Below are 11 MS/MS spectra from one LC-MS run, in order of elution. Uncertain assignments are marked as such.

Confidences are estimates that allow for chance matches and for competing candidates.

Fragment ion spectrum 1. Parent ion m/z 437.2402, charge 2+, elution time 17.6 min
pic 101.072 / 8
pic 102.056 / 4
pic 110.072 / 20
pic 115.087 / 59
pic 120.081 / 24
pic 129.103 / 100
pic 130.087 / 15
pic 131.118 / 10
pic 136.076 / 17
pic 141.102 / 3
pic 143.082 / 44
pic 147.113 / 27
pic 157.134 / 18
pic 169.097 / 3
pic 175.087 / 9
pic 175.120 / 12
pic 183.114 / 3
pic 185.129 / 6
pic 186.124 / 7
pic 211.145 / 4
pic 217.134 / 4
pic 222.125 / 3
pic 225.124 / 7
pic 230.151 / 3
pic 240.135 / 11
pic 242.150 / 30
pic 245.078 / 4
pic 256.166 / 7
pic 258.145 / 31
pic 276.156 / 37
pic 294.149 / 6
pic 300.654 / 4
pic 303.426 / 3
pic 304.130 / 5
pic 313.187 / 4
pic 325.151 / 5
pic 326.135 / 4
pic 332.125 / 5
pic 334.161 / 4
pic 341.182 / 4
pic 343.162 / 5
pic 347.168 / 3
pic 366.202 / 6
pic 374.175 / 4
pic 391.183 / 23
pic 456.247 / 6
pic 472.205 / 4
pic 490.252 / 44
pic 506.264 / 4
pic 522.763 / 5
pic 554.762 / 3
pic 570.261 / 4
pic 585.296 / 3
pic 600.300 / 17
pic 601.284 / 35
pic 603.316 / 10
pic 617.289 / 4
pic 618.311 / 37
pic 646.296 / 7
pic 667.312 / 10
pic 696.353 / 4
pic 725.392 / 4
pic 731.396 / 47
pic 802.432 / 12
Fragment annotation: 147.11 y1 | 276.16 y2 | 391.18 y3 | 490.25 y4 | 618.31 y5 | 731.40 y6 | 366.20 y6++ | 802.43 y7 | 143.08 b2 | 256.17 b3 | 129.10 y1-H2O | 130.09 y1-NH3 | 258.15 y2-H2O | 600.30 y5-H2O | 601.28 y5-NH3 | 300.65 y5-H2O++ | 115.09 a2 | 157.13 internal AL-CO | 185.13 internal AL | 242.15 internal LQ | 245.08 internal DE | 313.19 internal ALQ | 343.16 internal QVD | 456.25 internal LQVD | 472.21 internal QVDE | 101.07 Imm-Q | 102.06 Imm-E
Match: AALQVDEK
Match probability: 90%
PTMs: none

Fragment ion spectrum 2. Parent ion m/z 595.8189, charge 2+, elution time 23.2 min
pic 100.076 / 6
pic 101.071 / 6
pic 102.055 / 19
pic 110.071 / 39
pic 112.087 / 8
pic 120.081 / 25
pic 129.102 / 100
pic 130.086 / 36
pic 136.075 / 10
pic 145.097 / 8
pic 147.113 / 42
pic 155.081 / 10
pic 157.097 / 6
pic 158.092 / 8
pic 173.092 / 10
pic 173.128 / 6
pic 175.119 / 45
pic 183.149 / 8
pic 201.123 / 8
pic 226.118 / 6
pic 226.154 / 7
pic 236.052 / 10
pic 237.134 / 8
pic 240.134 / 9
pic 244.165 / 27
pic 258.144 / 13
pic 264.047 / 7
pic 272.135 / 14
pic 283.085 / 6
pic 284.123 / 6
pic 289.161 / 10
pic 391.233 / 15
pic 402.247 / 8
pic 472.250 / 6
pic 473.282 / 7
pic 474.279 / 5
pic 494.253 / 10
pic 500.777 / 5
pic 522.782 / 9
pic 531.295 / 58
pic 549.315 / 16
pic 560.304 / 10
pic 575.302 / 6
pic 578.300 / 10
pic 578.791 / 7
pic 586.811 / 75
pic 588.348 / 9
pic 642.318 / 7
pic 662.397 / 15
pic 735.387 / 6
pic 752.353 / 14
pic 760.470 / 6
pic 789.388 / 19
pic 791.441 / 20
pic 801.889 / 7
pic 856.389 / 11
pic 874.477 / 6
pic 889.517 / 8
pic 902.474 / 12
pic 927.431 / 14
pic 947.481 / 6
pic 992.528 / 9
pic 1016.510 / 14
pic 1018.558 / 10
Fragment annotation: 175.12 y1 | 289.16 y2 | 402.25 y3 | 549.32 y4 | 662.40 y5 | 791.44 y6 | 474.28 y7++ | 531.30 y8++ | 642.32 b5 | 789.39 b6 | 902.47 b7 | 1016.51 b8 | 158.09 y1-NH3 | 272.14 y2-NH3 | 522.78 y8-NH3++ | 102.06 a1 | 874.48 a7 | 586.81 parent-H2O++ | 112.09 Imm-R-NH3 | 120.08 Imm-F
Match: ENRELFINR
Match probability: 99%
PTMs: none

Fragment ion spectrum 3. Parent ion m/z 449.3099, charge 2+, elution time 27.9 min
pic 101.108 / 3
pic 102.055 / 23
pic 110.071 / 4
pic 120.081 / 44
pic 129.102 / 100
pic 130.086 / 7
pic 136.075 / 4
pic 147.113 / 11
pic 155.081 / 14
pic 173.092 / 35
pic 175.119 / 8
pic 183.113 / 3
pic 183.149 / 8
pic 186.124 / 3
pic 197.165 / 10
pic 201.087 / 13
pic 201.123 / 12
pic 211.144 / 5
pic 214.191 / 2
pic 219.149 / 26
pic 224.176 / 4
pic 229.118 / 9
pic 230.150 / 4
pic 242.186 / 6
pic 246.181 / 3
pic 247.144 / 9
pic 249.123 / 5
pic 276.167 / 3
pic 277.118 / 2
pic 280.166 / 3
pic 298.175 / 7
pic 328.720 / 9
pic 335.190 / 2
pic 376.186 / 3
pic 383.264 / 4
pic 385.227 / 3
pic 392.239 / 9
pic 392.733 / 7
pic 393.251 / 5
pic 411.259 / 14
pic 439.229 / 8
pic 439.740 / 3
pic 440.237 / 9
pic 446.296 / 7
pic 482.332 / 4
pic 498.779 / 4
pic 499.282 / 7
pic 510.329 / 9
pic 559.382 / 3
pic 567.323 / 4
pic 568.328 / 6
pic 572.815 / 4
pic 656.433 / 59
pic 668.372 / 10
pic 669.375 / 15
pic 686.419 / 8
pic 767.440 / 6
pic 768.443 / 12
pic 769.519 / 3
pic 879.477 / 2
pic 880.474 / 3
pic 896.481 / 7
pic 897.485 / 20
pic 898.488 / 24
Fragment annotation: 147.11 y1 | 246.18 y2 | 446.30 y4 | 559.38 y5 | 656.43 y6 | 328.72 y6++ | 769.52 y7 | 242.19 b2 | 129.10 y1-H2O | 130.09 y1-NH3 | 224.18 b2-H2O | 101.11 a1 | 214.19 a2
Match: KIPLSLVK
Match probability: 95%
PTMs: none

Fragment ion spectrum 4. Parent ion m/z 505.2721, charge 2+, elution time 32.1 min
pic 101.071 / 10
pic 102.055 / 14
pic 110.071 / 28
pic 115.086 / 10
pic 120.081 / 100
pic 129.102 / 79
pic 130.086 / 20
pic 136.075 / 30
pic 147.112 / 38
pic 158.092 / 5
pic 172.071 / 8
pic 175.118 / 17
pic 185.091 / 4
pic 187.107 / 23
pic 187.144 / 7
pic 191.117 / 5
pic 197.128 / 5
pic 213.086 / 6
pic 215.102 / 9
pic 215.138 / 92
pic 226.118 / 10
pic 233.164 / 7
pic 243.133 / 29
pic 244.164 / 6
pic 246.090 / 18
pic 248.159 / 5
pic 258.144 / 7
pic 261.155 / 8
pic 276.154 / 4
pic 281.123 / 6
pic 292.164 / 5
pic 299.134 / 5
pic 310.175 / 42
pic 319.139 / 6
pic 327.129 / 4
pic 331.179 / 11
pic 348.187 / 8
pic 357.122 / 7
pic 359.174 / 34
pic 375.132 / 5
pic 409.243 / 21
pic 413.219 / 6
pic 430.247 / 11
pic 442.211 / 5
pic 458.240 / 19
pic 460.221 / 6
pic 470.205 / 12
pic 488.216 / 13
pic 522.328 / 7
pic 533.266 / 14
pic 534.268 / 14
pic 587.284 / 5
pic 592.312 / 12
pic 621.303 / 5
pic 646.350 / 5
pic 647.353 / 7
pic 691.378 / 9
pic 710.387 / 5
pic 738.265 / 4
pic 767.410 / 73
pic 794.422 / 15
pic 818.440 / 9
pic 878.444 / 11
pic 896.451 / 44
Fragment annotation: 147.11 y1 | 310.18 y2 | 409.24 y3 | 522.33 y4 | 710.39 y6 | 767.41 y7 | 896.45 y8 | 243.13 b2 | 488.22 b5 | 129.10 y1-H2O | 130.09 y1-NH3 | 292.16 y2-H2O | 878.44 y8-H2O | 470.21 b5-H2O | 215.14 a2 | 460.22 a5 | 246.09 internal GGM | 359.17 internal GGML | 375.13 internal EGGM | 102.06 Imm-E | 136.08 Imm-Y
Match: IEGGMLVYK
Match probability: 99%
PTMs: none
Likely also present: NGFVMLSNK/2 at m/z 505.26, with 172.07 b2 | 261.16 y2 | 319.14 b3 | 348.19 y3 | 592.31 y5 | 691.38 y6

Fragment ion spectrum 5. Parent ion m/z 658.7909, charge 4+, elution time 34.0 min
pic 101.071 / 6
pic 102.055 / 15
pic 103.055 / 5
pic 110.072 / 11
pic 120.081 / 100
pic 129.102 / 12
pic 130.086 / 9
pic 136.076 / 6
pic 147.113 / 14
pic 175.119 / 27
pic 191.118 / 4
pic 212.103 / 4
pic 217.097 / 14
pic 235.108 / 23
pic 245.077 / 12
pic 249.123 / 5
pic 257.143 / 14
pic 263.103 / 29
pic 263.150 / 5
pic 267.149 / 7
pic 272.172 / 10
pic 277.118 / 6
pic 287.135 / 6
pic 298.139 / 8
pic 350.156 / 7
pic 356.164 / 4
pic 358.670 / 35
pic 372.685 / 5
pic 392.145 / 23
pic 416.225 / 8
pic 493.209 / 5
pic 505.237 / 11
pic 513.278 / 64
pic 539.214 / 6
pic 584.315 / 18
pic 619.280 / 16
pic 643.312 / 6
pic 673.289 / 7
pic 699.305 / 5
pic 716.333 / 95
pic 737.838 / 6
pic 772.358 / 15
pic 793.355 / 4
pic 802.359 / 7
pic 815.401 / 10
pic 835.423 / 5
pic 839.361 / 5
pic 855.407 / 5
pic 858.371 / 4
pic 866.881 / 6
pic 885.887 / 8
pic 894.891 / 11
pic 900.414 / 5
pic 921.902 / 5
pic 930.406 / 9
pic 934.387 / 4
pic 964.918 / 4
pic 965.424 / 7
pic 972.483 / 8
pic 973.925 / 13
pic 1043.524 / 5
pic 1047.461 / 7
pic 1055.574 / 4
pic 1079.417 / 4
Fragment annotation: 147.11 y1 | 835.42 y7 | 972.48 y8 | 1043.52 y9 | 737.84 y13++ | 802.36 y14++ | 866.88 y15++ | 643.31 b6 | 772.36 b7 | 900.41 b8 | 130.09 y1-NH3 | 793.36 y14-H2O++ | 858.37 y15-NH3++ | 921.90 y16-H2O++ | 129.10 a2 | 101.07 Imm-Q | 102.06 Imm-E | 110.07 Imm-H
Match: VGDRNTEQEEGNEMAHEVEMTVK
Match probability: 90%
PTMs: none

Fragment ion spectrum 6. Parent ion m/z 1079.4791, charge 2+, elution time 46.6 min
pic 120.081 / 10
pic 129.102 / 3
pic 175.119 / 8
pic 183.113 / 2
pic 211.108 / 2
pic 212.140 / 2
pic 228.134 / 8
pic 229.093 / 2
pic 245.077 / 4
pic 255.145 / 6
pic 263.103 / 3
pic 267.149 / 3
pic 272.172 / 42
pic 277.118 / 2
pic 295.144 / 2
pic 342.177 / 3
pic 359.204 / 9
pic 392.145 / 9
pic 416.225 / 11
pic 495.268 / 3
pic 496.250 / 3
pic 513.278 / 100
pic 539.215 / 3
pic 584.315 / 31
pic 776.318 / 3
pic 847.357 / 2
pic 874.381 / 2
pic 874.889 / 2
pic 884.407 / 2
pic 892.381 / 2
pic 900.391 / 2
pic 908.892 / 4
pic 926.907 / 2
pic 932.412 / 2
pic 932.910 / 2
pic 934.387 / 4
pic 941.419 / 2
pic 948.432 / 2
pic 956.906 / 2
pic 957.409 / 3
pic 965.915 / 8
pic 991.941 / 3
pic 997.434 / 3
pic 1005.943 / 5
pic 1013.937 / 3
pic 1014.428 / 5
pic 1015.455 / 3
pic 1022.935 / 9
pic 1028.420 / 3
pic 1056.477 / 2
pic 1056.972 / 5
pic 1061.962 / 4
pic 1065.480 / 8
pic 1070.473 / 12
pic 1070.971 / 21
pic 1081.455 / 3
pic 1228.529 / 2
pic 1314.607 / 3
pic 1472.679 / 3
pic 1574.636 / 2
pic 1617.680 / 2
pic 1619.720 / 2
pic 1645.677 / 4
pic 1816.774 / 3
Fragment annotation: 175.12 y1 | 272.17 y2 | 359.20 y3 | 416.23 y4 | 513.28 y5 | 1645.68 b17 | 255.15 y2-NH3 | 342.18 y3-NH3 | 495.27 y5-H2O | 496.25 y5-NH3 | 1617.68 a17 | 1070.47 parent-H2O++ | 1070.97 parent-NH3++
Match: TPSGSEASSNPSEPTDTPGSPR
Match probability: 50%
Runners-up: other (50%)

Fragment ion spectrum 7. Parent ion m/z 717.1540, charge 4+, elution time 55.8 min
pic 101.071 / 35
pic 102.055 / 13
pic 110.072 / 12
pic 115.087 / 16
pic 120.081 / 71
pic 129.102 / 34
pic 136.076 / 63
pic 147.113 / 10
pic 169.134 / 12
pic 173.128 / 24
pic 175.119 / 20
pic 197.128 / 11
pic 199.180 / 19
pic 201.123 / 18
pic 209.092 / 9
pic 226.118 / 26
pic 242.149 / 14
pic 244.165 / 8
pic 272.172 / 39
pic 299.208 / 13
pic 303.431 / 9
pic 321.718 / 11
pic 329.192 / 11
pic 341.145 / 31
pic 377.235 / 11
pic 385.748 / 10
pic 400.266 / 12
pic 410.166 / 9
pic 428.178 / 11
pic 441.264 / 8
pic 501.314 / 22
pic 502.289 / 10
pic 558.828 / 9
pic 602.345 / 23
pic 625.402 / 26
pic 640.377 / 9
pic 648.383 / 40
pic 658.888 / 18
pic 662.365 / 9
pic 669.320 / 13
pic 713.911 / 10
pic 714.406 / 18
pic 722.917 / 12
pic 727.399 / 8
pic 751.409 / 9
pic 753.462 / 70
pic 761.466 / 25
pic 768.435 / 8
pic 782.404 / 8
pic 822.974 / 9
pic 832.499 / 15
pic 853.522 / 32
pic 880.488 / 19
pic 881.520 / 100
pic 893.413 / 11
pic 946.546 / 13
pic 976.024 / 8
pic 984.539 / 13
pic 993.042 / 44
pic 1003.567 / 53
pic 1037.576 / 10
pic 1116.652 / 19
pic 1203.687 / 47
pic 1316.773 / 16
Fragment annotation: 175.12 y1 | 272.17 y2 | 400.27 y3 | 501.31 y4 | 648.38 y5 | 761.47 y6 | 832.50 y7 | 946.55 y8 | 1003.57 y9 | 502.29 y9++ | 1116.65 y10 | 558.83 y10++ | 1203.69 y11 | 602.35 y11++ | 1316.77 y12 | 658.89 y12++ | 722.92 y13++ | 822.97 y15++ | 880.49 y16++ | 993.04 y18++ | 662.37 y18+++ | 625.40 b5 | 753.46 b6 | 377.24 b6++ | 881.52 b7 | 441.26 b7++ | 713.91 y13-H2O++ | 714.41 y13-NH3++ | 984.54 y18-NH3++ | 199.18 a2 | 853.52 a7 | 173.13 internal SL-CO | 201.12 internal SL | 226.12 internal QP | 242.15 internal LQ | 341.15 internal PQD | 428.18 internal PQDS | 669.32 internal PQDSLQ | 101.07 Imm-Q | 102.06 Imm-E | 120.08 Imm-F
Match: LLRELQQPQDSLQLSLGNALFTKPR
Match probability: 99%
PTMs: none

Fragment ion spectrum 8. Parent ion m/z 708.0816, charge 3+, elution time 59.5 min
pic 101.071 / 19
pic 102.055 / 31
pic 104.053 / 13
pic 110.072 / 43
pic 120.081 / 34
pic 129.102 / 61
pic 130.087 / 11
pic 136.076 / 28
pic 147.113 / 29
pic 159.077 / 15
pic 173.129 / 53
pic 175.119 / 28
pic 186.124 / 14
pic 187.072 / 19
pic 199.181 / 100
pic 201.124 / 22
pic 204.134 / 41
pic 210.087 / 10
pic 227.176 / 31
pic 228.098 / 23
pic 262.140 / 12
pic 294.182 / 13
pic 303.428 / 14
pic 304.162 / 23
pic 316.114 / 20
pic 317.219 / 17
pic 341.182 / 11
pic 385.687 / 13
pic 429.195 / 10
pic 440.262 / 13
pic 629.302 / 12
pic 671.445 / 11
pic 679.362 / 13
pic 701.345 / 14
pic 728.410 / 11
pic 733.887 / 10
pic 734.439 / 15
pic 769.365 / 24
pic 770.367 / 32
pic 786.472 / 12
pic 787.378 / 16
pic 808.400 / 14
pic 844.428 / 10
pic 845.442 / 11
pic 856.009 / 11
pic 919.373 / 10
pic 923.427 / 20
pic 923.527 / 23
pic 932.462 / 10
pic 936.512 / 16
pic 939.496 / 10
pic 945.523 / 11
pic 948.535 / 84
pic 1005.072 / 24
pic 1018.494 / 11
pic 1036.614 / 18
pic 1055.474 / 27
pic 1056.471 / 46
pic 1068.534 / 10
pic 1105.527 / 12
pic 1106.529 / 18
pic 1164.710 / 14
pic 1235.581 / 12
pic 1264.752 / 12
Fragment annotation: 147.11 y1 | 204.13 y2 | 317.22 y3 | 671.45 y6 | 786.47 y7 | 923.53 y8 | 1036.61 y9 | 1164.71 y10 | 734.44 y13++ | 948.54 y17++ | 1005.07 y18++ | 227.18 b2 | 129.10 y1-H2O | 130.09 y1-NH3 | 186.12 y2-H2O | 199.18 a2 | 316.11 internal GEE | 429.20 internal LGEE | 101.07 Imm-Q | 102.06 Imm-E | 110.07 Imm-H | 120.08 Imm-F
Match: ILGEELGFVKLHDLQLLGK
Match probability: 99%
PTMs: none
Likely also present: HTFSGVASVESSSGEAFHVGK/3 at m/z 707.34, with 440.26 y4 | 629.30 b6 | 787.38 b8 | 844.43 y8 | 1018.49 y10 | 1105.53 y11

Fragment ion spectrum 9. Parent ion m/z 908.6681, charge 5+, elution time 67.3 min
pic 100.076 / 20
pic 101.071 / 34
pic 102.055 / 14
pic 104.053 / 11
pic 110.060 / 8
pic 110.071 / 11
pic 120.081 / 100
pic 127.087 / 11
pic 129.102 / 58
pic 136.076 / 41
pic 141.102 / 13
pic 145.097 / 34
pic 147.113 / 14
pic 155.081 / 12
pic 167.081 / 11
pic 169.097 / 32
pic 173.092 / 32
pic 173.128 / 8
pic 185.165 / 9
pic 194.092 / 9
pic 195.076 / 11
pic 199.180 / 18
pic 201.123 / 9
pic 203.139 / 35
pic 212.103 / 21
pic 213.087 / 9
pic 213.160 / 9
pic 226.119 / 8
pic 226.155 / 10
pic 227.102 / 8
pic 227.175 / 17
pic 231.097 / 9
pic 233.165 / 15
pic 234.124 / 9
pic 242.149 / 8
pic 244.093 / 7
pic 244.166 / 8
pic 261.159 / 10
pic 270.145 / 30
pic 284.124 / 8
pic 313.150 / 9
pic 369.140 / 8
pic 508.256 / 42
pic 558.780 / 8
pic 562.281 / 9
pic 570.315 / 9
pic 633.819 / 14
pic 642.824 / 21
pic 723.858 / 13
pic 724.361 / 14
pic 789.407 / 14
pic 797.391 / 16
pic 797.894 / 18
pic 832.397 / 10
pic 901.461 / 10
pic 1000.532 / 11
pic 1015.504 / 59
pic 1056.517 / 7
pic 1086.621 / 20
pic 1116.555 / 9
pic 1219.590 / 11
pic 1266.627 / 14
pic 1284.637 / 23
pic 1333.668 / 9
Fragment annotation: 147.11 y1 | 562.28 y5 | 789.41 y7 | 1015.50 y9 | 508.26 y9++ | 1116.56 y10 | 558.78 y10++ | 1284.64 y12 | 642.82 y12++ | 227.18 b2 | 570.32 b5 | 1056.52 b9 | 1219.59 b10 | 723.86 b12++ | 797.39 b13++ | 129.10 y1-H2O | 1266.63 y12-H2O | 633.82 y12-H2O++ | 901.46 b15-H2O++ | 199.18 a2 | 141.10 internal PA-CO | 145.10 internal AT-CO | 155.08 internal AT-H2O | 169.10 internal PA | 173.09 internal AT | 173.13 internal VT-CO | 185.17 internal LV-CO | 201.12 internal VT | 213.16 internal LV | 227.10 internal PE | 233.17 internal FI-CO | 242.15 internal IQ | 244.09 internal QD | 261.16 internal FI | 270.15 internal PAT | 101.07 Imm-Q | 102.06 Imm-E | 120.08 Imm-F | 136.08 Imm-Y | 724.36 b12++ isotope | 797.89 b13++ isotope
Match: ILEDVKQDDYLNFILFSGDVTTWKDSLVPATPENIQEASK
Match probability: 90%
PTMs: none

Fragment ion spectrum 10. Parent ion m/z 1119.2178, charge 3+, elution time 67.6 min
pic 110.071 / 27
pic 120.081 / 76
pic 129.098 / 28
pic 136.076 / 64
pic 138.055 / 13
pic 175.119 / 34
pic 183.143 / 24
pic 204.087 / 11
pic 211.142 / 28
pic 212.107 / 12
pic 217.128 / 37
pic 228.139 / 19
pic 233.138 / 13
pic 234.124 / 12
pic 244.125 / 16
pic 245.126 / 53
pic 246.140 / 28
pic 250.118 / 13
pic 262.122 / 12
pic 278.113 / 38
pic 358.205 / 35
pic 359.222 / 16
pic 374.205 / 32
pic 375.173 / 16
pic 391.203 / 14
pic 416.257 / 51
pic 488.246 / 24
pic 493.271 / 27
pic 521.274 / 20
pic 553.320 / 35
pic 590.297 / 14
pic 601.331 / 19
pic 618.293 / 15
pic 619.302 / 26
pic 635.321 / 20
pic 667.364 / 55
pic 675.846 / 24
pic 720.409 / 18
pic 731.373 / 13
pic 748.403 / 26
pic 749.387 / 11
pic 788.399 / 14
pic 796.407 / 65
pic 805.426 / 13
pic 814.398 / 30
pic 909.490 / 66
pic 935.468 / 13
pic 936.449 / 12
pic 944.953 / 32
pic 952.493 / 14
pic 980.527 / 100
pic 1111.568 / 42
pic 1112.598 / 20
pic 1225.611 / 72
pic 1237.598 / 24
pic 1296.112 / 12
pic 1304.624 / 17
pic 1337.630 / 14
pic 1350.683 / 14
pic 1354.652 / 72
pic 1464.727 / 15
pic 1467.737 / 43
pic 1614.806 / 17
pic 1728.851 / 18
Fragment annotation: 175.12 y1 | 553.32 y5 | 667.36 y6 | 796.41 y7 | 909.49 y8 | 980.53 y9 | 1111.57 y10 | 1225.61 y11 | 1354.65 y12 | 1467.74 y13 | 1614.81 y14 | 1728.85 y15 | 1304.62 y23++ | 245.13 b2 | 521.27 b4 | 635.32 b5 | 748.40 b6 | 805.43 b7 | 952.49 b8 | 1237.60 b11 | 1350.68 b12 | 1464.73 b13 | 1337.63 y12-NH3 | 1296.11 y23-NH3++ | 618.29 b5-NH3 | 731.37 b6-NH3 | 788.40 b7-NH3 | 935.47 b8-NH3 | 720.41 a6 | 211.14 internal PL | 250.12 internal YN-CO | 278.11 internal YN | 374.21 internal PLY | 601.33 internal PLYNL | 110.07 Imm-H | 120.08 Imm-F | 136.08 Imm-Y
Match: FPLYNLGFGNNLNYNFLENMALENHGLAR
Match probability: 75%
Runners-up: PFLYNLGFGNNLNYNFLENMALENHGLAR (20%)

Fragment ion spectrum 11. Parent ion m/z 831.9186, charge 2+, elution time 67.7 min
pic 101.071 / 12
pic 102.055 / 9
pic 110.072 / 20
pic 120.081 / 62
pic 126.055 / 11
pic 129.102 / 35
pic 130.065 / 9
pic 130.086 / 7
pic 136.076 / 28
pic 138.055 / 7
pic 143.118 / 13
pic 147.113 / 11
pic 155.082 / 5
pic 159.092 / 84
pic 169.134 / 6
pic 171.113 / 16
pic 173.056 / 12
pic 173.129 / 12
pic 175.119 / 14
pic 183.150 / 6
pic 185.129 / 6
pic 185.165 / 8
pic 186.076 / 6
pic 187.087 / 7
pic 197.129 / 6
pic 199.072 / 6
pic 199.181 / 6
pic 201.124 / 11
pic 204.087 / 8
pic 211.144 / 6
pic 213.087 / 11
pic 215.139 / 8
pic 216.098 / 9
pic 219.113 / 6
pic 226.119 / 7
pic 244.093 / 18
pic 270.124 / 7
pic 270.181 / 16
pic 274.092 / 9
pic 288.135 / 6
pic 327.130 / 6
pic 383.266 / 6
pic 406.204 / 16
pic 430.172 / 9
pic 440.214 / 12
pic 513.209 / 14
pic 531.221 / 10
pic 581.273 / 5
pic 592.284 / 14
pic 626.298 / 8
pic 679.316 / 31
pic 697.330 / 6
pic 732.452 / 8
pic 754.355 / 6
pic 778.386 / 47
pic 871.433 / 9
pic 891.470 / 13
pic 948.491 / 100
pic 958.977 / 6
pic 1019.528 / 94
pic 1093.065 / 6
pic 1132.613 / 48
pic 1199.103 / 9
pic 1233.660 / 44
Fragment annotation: 175.12 y1 | 406.20 y4 | 592.28 y5 | 679.32 y6 | 778.39 y7 | 891.47 y8 | 948.49 y9 | 1019.53 y10 | 1132.61 y11 | 1233.66 y12 | 173.06 b2 | 244.09 b3 | 430.17 b4 | 531.22 b5 | 513.21 b5-H2O | 626.30 b6-H2O | 697.33 b7-H2O | 754.36 b8-H2O | 216.10 a3 | 143.12 internal GI-CO | 171.11 internal GI | 185.13 internal LA | 197.13 internal TL-H2O | 215.14 internal TL | 270.12 internal WT-H2O | 270.18 internal GIV | 288.14 internal WT | 159.09 Imm-W
Match: DGAWTLAGIVSWGSSR
Match probability: 99%
PTMs: none

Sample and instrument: Protease: trypsin. Analysis was carried out on Q Exactive HF-X.